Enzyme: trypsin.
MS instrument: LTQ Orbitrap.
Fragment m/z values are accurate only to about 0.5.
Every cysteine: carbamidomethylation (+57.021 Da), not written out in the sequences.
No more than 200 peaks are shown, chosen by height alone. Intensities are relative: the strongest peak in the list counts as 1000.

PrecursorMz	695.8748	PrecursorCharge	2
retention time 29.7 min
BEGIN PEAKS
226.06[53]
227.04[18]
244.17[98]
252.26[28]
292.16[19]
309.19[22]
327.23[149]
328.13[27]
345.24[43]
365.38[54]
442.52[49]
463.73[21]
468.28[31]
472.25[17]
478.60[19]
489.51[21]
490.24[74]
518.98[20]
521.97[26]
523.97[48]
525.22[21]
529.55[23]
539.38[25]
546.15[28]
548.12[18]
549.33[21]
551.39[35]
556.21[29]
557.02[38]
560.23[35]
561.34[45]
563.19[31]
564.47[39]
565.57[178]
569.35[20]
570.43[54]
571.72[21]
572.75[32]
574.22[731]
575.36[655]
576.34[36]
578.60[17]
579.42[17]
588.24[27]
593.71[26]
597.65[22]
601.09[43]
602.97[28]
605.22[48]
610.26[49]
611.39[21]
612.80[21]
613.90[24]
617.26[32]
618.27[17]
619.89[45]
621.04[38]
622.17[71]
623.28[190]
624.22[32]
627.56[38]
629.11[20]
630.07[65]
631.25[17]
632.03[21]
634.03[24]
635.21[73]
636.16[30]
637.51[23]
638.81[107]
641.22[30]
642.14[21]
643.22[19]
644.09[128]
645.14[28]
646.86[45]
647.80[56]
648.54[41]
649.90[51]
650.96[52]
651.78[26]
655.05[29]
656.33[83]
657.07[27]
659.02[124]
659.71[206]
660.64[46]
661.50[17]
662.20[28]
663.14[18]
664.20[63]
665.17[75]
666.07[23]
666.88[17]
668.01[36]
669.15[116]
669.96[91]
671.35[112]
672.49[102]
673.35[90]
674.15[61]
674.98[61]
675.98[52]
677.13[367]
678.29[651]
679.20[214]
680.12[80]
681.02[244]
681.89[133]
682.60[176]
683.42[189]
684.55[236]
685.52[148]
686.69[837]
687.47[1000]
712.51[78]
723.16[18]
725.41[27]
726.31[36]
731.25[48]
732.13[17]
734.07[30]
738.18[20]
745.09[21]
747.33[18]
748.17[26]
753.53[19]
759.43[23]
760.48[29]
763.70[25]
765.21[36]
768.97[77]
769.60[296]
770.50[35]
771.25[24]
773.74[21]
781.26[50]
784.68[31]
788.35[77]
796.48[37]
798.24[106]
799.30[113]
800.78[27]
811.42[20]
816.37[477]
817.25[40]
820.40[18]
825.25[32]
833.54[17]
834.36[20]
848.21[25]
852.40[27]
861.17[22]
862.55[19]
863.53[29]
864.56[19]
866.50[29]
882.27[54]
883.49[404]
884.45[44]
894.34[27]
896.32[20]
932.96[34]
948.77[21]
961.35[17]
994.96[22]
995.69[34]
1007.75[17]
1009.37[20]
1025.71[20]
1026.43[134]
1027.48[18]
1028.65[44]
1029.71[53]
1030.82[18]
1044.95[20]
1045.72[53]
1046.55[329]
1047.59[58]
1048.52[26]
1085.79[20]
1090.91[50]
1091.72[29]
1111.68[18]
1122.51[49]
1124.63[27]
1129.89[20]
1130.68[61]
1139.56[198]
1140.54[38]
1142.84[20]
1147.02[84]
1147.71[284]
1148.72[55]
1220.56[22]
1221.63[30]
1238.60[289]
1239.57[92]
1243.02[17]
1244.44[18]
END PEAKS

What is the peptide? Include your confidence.
1) NETYNGHPLLVK[Label:13C(6)] | 99%

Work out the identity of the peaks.
b2-H2O 226.06; b2 244.17; y2 252.26; b3-H2O 327.23; b4-H2O 490.24; y10++ 574.22; b5-NH3 605.22; b5 622.17; y11++ 638.81; b6-NH3 662.20; p-H2O++ 686.69; y6 712.51; y7 769.60; y7 13C 770.50; b7-H2O 798.24; b7-NH3 799.30; b7 816.37; b7 13C 817.25; y8-NH3 866.50; y8 883.49; y8 13C 884.45; b9 1026.43; b9 13C 1027.48; y9 1046.55; y9 13C 1047.59; b10-NH3 1122.51; b10 1139.56; b10 13C 1140.54; y10 1147.71; y10 13C 1148.72; b11-H2O 1220.56; b11 1238.60; b11 13C 1239.57